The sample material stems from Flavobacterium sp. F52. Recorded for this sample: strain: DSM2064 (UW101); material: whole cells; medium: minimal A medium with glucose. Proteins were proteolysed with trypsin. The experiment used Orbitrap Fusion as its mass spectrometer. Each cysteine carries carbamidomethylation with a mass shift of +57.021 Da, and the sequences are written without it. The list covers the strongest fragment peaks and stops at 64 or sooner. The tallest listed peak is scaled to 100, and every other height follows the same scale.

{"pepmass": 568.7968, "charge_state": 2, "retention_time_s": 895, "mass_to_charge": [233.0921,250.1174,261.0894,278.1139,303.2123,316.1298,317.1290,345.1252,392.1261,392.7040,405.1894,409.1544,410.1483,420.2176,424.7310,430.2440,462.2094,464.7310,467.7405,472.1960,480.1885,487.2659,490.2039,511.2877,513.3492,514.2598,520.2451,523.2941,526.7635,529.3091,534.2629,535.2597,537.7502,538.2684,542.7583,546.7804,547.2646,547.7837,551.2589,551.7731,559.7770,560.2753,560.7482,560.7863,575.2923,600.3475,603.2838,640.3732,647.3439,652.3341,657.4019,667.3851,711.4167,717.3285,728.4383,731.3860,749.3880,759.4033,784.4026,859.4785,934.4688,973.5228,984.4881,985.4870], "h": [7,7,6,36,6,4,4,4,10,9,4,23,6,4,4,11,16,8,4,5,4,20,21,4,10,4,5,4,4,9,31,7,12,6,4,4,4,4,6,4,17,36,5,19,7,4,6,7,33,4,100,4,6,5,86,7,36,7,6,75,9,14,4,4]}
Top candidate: YNMASGPIRK (confidence 99%)
Monoisotopic mass: 1135.5808 Da
Peak annotations: 657.4019 -> y6; 728.4383 -> y7; 859.4785 -> y8; 278.1139 -> b2; 560.2753 -> prec-NH3++; 409.1544 -> b3; 487.2659 -> y9++; 973.5228 -> y9; 430.2440 -> y8++; 513.3492 -> y4; 392.1261 -> b3-NH3; 640.3732 -> y6-NH3; 250.1174 -> a2; 711.4167 -> y7-NH3; 303.2123 -> y2; 261.0894 -> b2-NH3; 480.1885 -> b4; 317.1290 -> internal-NMA